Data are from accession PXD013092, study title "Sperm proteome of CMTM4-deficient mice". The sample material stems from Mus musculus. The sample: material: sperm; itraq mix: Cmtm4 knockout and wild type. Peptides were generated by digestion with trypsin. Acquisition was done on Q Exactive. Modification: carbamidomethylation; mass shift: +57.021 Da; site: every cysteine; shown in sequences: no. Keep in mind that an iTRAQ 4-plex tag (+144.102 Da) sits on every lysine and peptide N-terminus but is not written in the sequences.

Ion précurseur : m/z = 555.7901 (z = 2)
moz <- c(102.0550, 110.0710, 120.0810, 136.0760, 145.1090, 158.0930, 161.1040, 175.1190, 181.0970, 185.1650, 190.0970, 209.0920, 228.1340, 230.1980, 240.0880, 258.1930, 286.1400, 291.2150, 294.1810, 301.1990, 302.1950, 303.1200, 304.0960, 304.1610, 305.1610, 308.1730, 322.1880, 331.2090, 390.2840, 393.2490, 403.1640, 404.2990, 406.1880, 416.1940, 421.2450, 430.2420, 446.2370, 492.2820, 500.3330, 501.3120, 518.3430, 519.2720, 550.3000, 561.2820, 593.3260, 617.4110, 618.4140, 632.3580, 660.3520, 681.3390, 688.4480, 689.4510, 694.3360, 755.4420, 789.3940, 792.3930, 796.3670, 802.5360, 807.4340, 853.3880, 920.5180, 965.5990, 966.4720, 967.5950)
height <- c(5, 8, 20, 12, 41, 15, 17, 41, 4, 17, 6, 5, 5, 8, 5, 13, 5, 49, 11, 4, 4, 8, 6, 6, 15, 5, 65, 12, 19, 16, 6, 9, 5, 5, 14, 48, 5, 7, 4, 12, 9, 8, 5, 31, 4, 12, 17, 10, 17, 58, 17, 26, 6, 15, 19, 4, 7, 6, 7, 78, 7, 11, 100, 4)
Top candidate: IGDMVEFR (confident)
PTMs: only the fixed ones | Theoretical neutral mass: 1109.5661 Da | Intensity explained: 49% | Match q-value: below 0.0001 | Source protein: NADH-cytochrome b5 reductase 1 (Cyb5r1, Q9DB73) | Position in protein: 140-147 | Organism: Mus musculus | Observed mass: 1109.566 Da
Assigned peaks:
853.3880	y7
322.1880	y2
681.3390	y5
430.2420	b3
175.1190	y1
145.1090	tag ion
561.2820	b4
120.0810	Imm-F
789.3940	b6
660.3520	b5
305.1610	y2-NH3
158.0930	y1-NH3
258.1930	b1
632.3580	a5
230.1980	a1
796.3670	y6
304.0960	internal GDM
403.1640	internal GDMV
102.0550	Imm-E
550.3000	y4